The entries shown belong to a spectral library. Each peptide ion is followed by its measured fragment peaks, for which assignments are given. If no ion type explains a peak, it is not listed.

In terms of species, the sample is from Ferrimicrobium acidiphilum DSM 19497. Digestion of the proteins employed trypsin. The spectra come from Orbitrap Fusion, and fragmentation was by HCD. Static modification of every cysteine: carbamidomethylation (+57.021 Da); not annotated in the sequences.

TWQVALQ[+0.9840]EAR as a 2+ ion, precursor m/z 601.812
159.0908 30 immonium W
175.1176 45 y1
200.1375 38 int. QV-CO
228.1330 22 int. QV
246.1546 81 y2
260.1379 409 a2
288.1328 372 b2
375.1971 64 y3
416.1920 135 b3
449.2426 98 y8-H2O++
504.2408 114 y4
515.2576 38 b4
617.3239 179 y5
688.3619 518 y6
787.4309 572 y7
897.4809 55 y8-H2O
898.4626 178 y8-NH3
915.4893 999 y8
Probability correct: 0.99

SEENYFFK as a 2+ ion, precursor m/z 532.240
102.0550 55 immonium E
120.0807 122 immonium F
129.1022 118 y1-H2O
130.0862 52 y1-NH3
136.0756 111 immonium Y
147.1126 171 y1
189.0870 903 a2
199.0715 46 b2-H2O
217.0823 516 b2
244.0936 89 int. EN
278.1137 50 int. NY
294.1814 371 y2
346.1229 29 b3
389.1460 96 int. ENY-H2O
407.1571 163 int. ENY
425.1836 39 int. NYF
441.2504 305 y3
604.3154 183 y4
718.3561 299 y5
829.3919 191 y6-H2O
847.4001 999 y6
958.4249 99 y7-H2O
976.4391 64 y7
Probability correct: 0.99

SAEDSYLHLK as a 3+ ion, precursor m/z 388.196
110.0712 165 immonium H
129.1023 65 y1-H2O
130.0860 95 y1-NH3
131.0814 999 a2
136.0757 392 immonium Y
147.1127 162 y1
159.0764 309 b2
173.0924 184 int. AE-CO
175.0713 55 int. DS-CO
201.0874 111 int. AE
203.0675 42 int. DS
217.0821 64 int. ED-CO
223.1562 126 int. LH-CO
227.0671 94 int. ED-H2O
245.0775 67 int. ED
251.1508 354 int. LH
260.1974 190 y2
364.2361 102 int. LHL
379.2444 51 y3-H2O
380.7218 99 y6++
397.2572 405 y3
414.2147 77 int. YLH
438.2409 43 y7++
493.7525 259 y8-H2O++
501.2451 73 int. SYLH
510.3421 408 y4
673.4054 241 y5
760.4403 285 y6
875.4639 300 y7
Probability correct: 0.99